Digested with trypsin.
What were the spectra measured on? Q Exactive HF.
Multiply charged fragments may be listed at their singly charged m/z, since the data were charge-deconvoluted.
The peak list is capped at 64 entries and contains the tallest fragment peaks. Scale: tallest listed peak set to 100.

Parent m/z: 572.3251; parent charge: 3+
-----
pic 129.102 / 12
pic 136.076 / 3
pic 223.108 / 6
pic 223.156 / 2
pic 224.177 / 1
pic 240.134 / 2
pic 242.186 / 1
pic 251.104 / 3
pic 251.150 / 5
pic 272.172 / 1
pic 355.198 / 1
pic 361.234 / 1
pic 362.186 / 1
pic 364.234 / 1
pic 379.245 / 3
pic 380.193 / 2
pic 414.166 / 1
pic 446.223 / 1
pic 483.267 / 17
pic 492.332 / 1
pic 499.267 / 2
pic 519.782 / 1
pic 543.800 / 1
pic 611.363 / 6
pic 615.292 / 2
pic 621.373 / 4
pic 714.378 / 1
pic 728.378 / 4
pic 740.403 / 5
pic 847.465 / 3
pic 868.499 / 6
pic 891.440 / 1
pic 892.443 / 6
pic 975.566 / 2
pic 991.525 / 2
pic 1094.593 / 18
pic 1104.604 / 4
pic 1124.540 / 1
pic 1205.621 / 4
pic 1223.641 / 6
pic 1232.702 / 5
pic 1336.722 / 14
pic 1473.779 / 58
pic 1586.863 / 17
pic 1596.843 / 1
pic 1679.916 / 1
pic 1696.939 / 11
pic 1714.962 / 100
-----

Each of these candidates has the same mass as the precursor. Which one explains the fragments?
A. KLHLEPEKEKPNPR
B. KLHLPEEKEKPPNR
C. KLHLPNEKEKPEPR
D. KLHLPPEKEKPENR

A (KLHLEPEKEKPNPR).

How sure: very strong
Fragment ions:
  223.156 int LH-CO
  224.177 b2-H2O+
  242.186 b2+
  251.150 int LH
  272.172 y2+
  355.198 int PEK
  361.234 b3-H2O+
  364.234 int LHL
  379.245 b3+
  380.193 int HLE
  483.267 y4+
  492.332 b4+
  543.800 b9-H2O++
  611.363 y5+
  621.373 b5+
  740.403 y6+
  847.465 b7+
  868.499 y7+
  975.566 b8+
  1094.593 y9+
  1104.604 b9+
  1205.621 y10-H2O+
  1223.641 y10+
  1232.702 b10+
  1336.722 y11+
  1473.779 y12+
  1586.863 y13+
  1714.962 precursor+